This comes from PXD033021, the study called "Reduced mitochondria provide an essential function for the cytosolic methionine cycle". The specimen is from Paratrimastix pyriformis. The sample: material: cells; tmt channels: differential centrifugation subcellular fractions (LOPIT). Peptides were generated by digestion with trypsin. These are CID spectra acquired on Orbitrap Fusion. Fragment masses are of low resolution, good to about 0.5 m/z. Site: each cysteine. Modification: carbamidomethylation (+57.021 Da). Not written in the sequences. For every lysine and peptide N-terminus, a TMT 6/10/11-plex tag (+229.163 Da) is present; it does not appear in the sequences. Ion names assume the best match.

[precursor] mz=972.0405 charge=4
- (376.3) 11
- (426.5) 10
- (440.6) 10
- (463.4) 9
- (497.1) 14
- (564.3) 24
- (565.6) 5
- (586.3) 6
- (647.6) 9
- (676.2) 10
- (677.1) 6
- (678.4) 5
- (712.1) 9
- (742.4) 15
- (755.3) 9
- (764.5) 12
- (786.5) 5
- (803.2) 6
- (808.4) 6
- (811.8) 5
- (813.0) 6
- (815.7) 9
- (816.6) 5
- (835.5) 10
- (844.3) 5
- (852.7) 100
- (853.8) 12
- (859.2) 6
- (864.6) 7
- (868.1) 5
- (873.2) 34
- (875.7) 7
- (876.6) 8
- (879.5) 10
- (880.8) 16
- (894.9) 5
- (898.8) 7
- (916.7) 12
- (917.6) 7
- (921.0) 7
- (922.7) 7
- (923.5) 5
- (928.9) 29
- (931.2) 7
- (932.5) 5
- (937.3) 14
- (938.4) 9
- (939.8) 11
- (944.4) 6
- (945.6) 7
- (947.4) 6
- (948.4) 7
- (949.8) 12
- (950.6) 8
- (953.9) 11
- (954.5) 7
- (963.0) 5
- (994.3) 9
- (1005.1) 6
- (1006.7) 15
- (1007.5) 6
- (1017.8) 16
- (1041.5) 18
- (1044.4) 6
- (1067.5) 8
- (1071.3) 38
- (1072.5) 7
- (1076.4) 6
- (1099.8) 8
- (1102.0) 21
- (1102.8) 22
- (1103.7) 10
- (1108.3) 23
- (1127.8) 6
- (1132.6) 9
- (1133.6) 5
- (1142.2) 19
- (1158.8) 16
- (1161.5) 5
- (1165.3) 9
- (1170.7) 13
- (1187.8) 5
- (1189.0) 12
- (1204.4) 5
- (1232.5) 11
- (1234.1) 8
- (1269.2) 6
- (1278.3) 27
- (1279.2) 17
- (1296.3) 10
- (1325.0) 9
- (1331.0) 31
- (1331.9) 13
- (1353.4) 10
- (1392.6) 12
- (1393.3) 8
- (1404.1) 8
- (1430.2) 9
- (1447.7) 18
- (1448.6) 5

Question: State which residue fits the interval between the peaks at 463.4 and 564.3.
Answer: Difference 100.9, in line with threonine (T) (residue mass 101.0).

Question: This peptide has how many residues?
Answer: The peptide has 32 residues.

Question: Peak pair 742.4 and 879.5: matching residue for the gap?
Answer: The observed gap, 137.1, agrees with the residue mass of histidine (H), 137.1.

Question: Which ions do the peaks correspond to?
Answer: b(21)+++ (852.7), b(19)++ (1071.3), y(13)++ (873.2), y(11) (1331.0), b(21)++ (1278.3), y(3) (564.3), b(29)+++ (1108.3), y(9) (1102.8), b(27)+++ (1041.5), y(25)++ (1447.7), b(26)+++ (1017.8), b(18)++ (1006.7), b(5) (742.4), b(7)++ (497.1), y(11) 13C (1331.9), b(23)++ (1392.6), y(5) (764.5), y(18)++ (1189.0), y(1) (376.3), y(19)++ (1232.5), y(6) (835.5), b(6)++ (440.6), y(21)++ (1296.3), b(6) (879.5), y(9) 13C (1103.7), y(23)++ (1353.4), b(13)++ or y(16)+++ (712.1), y(22)++ (1325.0), y(2) (463.4), y(15)++ (994.3), y(17)+++ or b(14)++ (755.3), b(16)++ (876.6), y(24)++ (1404.1), b(20)++ (1099.8), b(3) (586.3)

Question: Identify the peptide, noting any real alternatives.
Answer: LENVGHISTGGGASLEFLEGKPMPGIASLTSK, 99%

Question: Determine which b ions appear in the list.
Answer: b3, b5, b6, b7, b16, b18, b19, b20, b21, b23, b26, b27 and b29.